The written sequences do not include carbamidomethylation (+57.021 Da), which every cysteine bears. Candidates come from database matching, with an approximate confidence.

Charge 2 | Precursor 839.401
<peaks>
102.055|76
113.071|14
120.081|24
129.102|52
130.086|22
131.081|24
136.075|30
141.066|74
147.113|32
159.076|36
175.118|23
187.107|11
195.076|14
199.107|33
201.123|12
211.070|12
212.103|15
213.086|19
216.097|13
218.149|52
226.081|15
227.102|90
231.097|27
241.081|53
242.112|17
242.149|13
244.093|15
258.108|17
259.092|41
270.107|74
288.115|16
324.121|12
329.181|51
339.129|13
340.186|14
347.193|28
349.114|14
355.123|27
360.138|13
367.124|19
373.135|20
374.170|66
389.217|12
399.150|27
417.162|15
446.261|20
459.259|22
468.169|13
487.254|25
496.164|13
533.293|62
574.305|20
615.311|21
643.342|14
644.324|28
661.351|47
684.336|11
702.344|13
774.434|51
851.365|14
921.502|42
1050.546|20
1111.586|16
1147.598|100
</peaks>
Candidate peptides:
1. GTEENPEFIQSVEAK (high)
Mods: none | Chemical formula: C72H112N18O28 | Explained intensity: 84% | Backbone bonds with an ion: 13 of 14 | Protein match: Rhodanese-like domain-containing protein 14, chloroplastic (At4g27700, Q94A65) | Position in protein: 141-155 | Taxon: Arabidopsis thaliana | Peptide ends: one end was not made by the enzyme | Order not fixed by the main ion series: G1-T2
Peak assignments:
Imm-E 102.055
Imm-F 120.081
y1-H2O 129.102
y1-NH3 130.086
a2 131.081
b2-H2O 141.066
y1 147.113
b2 159.076
internal SV 187.107
internal PE-CO 199.107
y2-NH3 201.123
internal NP 212.103
internal TE-H2O 213.086
internal QS 216.097
y2 218.149
internal EN-H2O 226.081
internal PE 227.102
internal TE 231.097
internal EE-H2O 241.081
internal IQ 242.149
internal EN 244.093
internal EE 259.092
b3-H2O 270.107
b3 288.115
y3-H2O 329.181
y3 347.193
internal EEN-H2O 355.123
internal TEE 360.138
internal EEN 373.135
internal PEF 374.170
internal FIQ 389.217
b4-H2O 399.150
b4 417.162
y4 446.261
internal PEFI 487.254
y5 533.293
y10 2+ 574.305
internal PEFIQ 615.311
y6-H2O 643.342
y6-NH3 644.324
y6 661.351
internal PEFIQS 702.344
y7 774.434
y8 921.502
y9 1050.546
y10 1147.598

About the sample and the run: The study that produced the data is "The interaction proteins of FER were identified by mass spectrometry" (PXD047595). Species of origin: Arabidopsis thaliana. The sample: genotype: FER-GFP transgenic; treatment: FER-GFP pull-down. Digest: trypsin. Instrument = Q Exactive Plus; fragmentation = HCD.